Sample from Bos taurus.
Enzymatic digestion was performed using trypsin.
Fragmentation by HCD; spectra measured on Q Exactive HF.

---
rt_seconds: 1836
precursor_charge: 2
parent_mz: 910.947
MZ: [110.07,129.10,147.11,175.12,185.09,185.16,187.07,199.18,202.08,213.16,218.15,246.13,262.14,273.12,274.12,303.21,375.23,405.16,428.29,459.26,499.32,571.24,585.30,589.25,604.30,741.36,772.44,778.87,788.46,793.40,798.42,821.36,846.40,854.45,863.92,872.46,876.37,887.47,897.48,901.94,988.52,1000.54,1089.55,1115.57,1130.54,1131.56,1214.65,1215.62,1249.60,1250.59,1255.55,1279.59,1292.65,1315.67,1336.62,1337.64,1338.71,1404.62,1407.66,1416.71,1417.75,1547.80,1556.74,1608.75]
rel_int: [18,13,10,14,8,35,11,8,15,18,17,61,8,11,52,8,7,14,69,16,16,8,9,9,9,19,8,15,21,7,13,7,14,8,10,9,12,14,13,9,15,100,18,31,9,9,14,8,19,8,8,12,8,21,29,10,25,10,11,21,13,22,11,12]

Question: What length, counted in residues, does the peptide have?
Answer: Number of residues: 16.

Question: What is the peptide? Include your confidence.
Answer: C[+57.0215]IMTTVDPDTGVIDRK
Estimated confidence: 0.99

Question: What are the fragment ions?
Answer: 147.11 [y1] | 303.21 [y2] | 788.46 [y7] | 1000.54 [y9] | 1115.57 [y10] | 1214.65 [y11] | 1315.67 [y12] | 1416.71 [y13] | 1547.80 [y14] | 274.12 [b2] | 405.16 [b3] | 821.36 [b7] | 129.10 [y1-H2O] | 589.25 [b5-H2O] | 246.13 [a2] | 901.94 [prec-H2O^2]

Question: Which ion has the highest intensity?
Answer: Peak at m/z 1000.54, assigned y9: the last 9 residues (PDTGVIDRK), charge 1+.

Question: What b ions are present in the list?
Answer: b2, b3 and b7.

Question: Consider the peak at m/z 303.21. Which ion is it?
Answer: At m/z 303.21 the ion is y2, which denotes the last 2 residues (RK), charge 1+.